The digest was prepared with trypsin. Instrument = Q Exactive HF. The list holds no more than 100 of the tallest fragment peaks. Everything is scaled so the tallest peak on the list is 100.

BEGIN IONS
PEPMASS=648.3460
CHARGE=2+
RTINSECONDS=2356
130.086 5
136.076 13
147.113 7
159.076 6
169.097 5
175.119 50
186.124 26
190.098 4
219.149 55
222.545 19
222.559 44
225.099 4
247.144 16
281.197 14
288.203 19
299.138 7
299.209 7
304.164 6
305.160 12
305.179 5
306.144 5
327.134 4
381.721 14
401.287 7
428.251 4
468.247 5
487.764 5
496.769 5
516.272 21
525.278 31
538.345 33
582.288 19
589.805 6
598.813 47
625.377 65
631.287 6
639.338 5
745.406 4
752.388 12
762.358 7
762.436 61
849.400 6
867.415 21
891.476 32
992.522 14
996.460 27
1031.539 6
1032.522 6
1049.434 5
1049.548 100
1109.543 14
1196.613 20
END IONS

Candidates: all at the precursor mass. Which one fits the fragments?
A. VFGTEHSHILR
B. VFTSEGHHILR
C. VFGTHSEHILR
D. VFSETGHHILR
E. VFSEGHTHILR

Pick A, VFGTEHSHILR. b and y ions matched to peaks: 16 for A, 9 for B, 13 for C, 9 for D and 9 for E.

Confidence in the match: firm
Annotated peaks:
ion	m/z
y1	175.119
y2	288.203
y3	401.287
y4	538.345
y5	625.377
y6	762.436
y6(2+)	381.721
y7	891.476
y8	992.522
y8(2+)	496.769
y9	1049.548
y9(2+)	525.278
y10	1196.613
y10(2+)	598.813
b2	247.144
b3	304.164
y6-NH3	745.406
y8-H2O(2+)	487.764
y9-H2O	1031.539
y9-NH3	1032.522
y9-H2O(2+)	516.272
y10-H2O(2+)	589.805
a2	219.149
p-H2O(2+)	639.338
int GT	159.076
int HS	225.099
int FGT	306.144